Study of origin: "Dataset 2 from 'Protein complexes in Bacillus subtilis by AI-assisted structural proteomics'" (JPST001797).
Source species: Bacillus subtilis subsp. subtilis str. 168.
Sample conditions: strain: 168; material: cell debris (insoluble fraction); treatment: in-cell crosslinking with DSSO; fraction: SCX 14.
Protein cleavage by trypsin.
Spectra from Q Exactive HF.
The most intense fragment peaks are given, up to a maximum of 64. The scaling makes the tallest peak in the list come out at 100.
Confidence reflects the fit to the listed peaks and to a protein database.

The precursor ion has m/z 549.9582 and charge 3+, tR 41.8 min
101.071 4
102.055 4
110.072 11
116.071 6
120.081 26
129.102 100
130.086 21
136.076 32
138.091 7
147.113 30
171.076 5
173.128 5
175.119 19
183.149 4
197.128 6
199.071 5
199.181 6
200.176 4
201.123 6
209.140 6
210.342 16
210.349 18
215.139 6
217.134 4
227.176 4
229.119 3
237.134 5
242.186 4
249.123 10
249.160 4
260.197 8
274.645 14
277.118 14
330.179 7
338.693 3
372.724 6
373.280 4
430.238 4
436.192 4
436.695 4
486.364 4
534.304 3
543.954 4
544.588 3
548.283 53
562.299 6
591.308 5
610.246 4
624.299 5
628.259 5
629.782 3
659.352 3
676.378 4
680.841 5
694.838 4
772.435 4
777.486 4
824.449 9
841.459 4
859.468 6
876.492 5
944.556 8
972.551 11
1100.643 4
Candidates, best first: {"[Gln->pyro-Glu]-QSGDKEKDYQLLLK": "99%"}
PTMs: cyclisation to pyroglutamate on the N-terminus
Cleavages seen: 7 of 13
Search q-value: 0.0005
Source protein: Protein YtsP (ytsP, O34553)
Protein's organism: Bacillus subtilis
Observed mass: 1646.853 Da
Stretches of unproven order: Q1-S2, G3-E6, K7-D8, Y9-Q10
Interpreted peaks:
y1 147.113
y2 260.197
y3 373.280
y4 486.364
y6 777.486
b2 199.071
b6 628.259
b8(2+) 436.192
b12(2+) 694.838
y1-H2O 129.102
y1-NH3 130.086
y2-H2O 242.186
b6-H2O 610.246
b11-NH3(2+) 629.782
a2 171.076
prec-H2O(3+) 543.954
Imm-Q 101.071
Imm-E 102.055
Imm-Y 136.076
b8(2+) isotope 436.695